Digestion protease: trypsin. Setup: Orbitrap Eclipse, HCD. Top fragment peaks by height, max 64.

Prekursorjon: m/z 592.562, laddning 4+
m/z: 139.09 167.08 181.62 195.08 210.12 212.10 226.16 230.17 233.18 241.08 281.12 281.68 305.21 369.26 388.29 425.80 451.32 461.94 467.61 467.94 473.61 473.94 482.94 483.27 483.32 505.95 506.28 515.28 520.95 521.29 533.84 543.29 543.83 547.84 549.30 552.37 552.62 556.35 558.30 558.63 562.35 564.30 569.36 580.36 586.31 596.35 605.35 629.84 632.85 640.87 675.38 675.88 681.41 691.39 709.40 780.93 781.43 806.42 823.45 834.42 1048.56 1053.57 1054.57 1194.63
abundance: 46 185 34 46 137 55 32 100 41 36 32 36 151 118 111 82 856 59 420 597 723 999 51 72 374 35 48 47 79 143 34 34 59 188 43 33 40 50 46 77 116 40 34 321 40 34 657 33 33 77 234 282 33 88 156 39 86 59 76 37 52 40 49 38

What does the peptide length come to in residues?
It has 12 residues.

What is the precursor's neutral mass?
Taking the proton mass 1.00728 off the m/z and then multiplying by 4 gives 2366.219 Da.

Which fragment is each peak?
451.32 (y1 +K(tmtpro)); 226.16 (y1^2+); 580.36 (y2 +E); 709.40 (y3 +E); 823.45 (y4 +N); 369.26 (b1^2+ +(tmtpro)-K(tmtpro)); 425.80 (b2^2+ +L); 483.32 (b3^2+ +D); 547.84 (b4^2+ +E); 605.35 (b5^2+ +D); 640.87 (b6^2+ +A); 562.35 (y2-H2O); 281.68 (y2-H2O^2+); 691.39 (y3-H2O); 806.42 (y4-NH3); 596.35 (b5-H2O^2+); 675.38 (b7-H3PO4^2+); 780.93 (b9-H3PO4^2+); 305.21 (cleaved tag); 675.88 (b7-H3PO4^2+ isotope)

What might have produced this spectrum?
(tmtpro)-K(tmtpro)LDEDAS(ph)PNEEK(tmtpro) - almost certain

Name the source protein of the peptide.
Kinesin light chain 2 (KLC2, Q9H0B6), residues 145 to 156.

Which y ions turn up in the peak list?
y1, y2, y3 and y4.